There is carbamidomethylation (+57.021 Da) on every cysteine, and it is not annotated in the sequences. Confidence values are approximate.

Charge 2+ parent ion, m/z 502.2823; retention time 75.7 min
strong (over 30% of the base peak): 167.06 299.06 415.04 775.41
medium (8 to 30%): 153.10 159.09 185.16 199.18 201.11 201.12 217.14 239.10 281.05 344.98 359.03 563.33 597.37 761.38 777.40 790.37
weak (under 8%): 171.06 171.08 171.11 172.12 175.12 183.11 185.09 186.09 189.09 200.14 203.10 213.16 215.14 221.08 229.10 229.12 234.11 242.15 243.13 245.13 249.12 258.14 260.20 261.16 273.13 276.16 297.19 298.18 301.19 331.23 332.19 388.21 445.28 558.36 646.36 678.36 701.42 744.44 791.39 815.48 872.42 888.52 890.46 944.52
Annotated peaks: 261.16 [y2 +NK], 332.19 [y3 +A], 445.28 [y4 +I], 558.36 [y5 +L], 744.44 [y6 +W], 815.48 [y7 +A], 189.09 [b2 +ST], 171.08 [b2-H2O], 159.09 [imm(W)]
Best match: STAWLIANK (prob. 90%)
Error: +0.2 ppm
Protein match: ATP phosphoribosyltransferase (hisG, O67543)
Observed mass: 1002.550 Da
Order not shown by the fragments: S1-T2, N8-K9

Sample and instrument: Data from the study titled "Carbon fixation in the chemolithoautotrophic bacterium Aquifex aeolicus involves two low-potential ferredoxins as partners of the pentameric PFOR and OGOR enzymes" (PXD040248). organism=Aquifex aeolicus. Proteins were digested with trypsin. Fragmentation: HCD; instrument: Q Exactive.